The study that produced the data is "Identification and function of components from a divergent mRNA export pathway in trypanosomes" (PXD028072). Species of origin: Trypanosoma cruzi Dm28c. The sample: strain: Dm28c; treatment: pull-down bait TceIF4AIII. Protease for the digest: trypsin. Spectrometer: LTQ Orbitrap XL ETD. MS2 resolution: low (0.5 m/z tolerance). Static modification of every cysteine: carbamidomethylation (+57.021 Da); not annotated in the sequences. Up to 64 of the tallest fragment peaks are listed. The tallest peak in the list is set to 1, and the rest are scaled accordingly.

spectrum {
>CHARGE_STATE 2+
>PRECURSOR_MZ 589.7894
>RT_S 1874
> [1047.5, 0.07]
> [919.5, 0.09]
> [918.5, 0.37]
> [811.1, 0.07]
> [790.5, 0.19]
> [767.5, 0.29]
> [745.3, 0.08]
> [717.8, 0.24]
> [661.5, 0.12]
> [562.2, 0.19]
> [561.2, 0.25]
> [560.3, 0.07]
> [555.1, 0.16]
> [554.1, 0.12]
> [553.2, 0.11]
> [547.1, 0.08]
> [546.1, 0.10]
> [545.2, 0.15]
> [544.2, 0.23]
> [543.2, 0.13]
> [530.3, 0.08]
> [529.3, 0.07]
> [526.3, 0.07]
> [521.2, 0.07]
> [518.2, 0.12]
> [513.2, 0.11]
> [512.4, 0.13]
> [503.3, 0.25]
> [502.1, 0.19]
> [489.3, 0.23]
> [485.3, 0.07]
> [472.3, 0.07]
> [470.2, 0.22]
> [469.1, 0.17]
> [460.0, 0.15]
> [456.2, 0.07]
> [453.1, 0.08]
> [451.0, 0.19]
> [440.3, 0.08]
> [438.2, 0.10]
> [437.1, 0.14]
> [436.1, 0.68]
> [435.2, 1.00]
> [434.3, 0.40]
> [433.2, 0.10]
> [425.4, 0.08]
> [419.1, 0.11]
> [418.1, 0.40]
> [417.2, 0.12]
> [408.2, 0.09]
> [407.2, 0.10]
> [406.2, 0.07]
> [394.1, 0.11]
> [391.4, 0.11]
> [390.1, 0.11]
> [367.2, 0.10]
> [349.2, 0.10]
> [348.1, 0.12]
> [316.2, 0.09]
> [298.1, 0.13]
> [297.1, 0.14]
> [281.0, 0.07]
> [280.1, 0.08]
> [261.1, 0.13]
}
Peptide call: MEQENISLSK
Certainty: 99%
PTMs: none
Formula: C48H83N13O19S
Monoisotopic mass: 1177.5649 Da
Bond coverage: 5 of 9
Observed mass: 1177.564 Da
Order not shown by the fragments: N5-I6, S7-K10
Identified fragments: 434.3 [y4]; 661.5 [y6]; 790.5 [y7]; 918.5 [y8]; 460.0 [y8^2+]; 1047.5 [y9]; 261.1 [b2]; 518.2 [b4]; 745.3 [b6]; 529.3 [y5-H2O]; 530.3 [y5-NH3]; 919.5 [y8 iso1]